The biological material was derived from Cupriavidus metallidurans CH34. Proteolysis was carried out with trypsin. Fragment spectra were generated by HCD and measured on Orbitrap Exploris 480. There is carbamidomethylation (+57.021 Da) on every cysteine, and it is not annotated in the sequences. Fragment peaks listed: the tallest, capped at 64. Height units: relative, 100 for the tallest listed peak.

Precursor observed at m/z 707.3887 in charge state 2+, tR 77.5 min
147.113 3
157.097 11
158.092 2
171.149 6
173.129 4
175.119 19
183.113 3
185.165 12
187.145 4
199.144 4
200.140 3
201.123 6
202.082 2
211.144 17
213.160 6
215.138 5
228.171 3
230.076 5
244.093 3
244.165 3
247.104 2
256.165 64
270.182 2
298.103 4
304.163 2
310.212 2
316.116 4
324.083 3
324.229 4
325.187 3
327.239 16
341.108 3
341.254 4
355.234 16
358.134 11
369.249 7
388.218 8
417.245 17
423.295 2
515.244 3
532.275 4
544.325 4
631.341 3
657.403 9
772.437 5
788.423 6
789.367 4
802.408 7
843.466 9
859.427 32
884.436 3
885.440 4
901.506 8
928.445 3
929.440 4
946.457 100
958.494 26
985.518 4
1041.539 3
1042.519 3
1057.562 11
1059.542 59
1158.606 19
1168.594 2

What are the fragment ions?
175.119 is y(1); 304.163 is y(2); 417.245 is y(3); 532.275 is y(4); 631.341 is y(5); 802.408 is y(7); 859.427 is y(8); 946.457 is y(9); 1059.542 is y(10); 1158.606 is y(11); 157.097 is b(2); 256.165 is b(3); 355.234 is b(4); 158.092 is y(1)-17; 515.244 is y(4)-17; 928.445 is y(9)-18; 929.440 is y(9)-17; 1041.539 is y(10)-18; 1042.519 is y(10)-17; 228.171 is a(3); 327.239 is a(4); 171.149 is internal VV-28; 173.129 is internal IS-28; 183.113 is internal IS-18; 185.165 is internal VI-28; 199.144 is internal VV; 201.123 is internal IS; 202.082 is internal SGG; 213.160 is internal VI; 369.249 is internal GVVI

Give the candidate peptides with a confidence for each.
VGVVISGGNVDLER (0.99)

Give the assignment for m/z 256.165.
mz=256.165; ion=b(3); description=the first 3 residues (VGV), charge 1+

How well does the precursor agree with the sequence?
Theory gives m/z 707.3884; the error is then +0.4 ppm.

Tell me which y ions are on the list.
y1, y2, y3, y4, y5, y7, y8, y9, y10 and y11.

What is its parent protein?
Threonine dehydratase (tdcB, Q1LDT9), residues 302 to 315.